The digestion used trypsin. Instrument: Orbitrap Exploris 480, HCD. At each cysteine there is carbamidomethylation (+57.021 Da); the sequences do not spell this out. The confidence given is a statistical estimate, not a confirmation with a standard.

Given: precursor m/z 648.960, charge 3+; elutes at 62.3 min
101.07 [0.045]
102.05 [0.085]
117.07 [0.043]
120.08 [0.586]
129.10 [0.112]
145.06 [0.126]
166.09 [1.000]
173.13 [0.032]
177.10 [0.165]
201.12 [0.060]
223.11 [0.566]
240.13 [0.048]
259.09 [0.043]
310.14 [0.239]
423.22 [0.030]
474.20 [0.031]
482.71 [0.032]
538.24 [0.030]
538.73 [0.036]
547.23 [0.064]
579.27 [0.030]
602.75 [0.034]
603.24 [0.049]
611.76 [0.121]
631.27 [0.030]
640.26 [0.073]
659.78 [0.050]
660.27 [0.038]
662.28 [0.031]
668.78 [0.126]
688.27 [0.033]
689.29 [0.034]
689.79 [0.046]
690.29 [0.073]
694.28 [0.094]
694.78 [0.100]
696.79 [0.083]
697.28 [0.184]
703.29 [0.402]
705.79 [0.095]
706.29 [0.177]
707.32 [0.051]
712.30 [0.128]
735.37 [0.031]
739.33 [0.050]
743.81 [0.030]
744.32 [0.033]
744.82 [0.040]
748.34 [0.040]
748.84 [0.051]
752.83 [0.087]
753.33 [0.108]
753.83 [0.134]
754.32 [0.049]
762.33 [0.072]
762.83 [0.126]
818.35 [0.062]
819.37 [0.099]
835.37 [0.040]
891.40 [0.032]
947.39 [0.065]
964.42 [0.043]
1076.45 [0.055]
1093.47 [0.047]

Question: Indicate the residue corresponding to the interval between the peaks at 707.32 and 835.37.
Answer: A gap of 128.05 fits glutamine (Q), residue mass 128.06.

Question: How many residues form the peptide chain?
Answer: 18 residues long.

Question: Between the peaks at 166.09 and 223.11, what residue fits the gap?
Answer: The gap amounts to 57.02; the matching residue is glycine (G) at residue mass 57.02.

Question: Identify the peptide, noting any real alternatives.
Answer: QGQHQQQEEEGGSVLSGF - confident

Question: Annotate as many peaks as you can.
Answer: 101.07 a_1, 102.05 Imm-E, 117.07 int. GS-28, 120.08 Imm-F, 145.06 int. GS, 166.09 y_1, 173.13 int. LS-28, 201.12 int. LS, 223.11 y_2, 259.09 int. EE, 310.14 y_3, 423.22 y_4, 474.20 b_8-17(2+), 482.71 b_8(2+), 538.24 b_9-18(2+), 538.73 b_9-17(2+), 547.23 b_9(2+), 579.27 b_5, 602.75 b_10-18(2+), 603.24 b_10-17(2+), 611.76 b_10(2+), 631.27 b_11-18(2+), 640.26 b_11(2+), 659.78 b_12-18(2+), 660.27 b_12-17(2+), 668.78 b_12(2+), 690.29 b_6-17, 703.29 b_13-18(2+), 707.32 b_6, 712.30 b_13(2+), 752.83 b_14-18(2+), 753.33 b_14-17(2+), 753.83 b_14-17(2+)+i, 818.35 b_7-17, 835.37 b_7, 947.39 b_8-17, 964.42 b_8, 1076.45 b_9-17, 1093.47 b_9

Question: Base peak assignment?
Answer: You are looking at y_1 at m/z 166.09, which corresponds to the last residue (F), charge 1+.

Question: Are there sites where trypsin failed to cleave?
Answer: None were missed.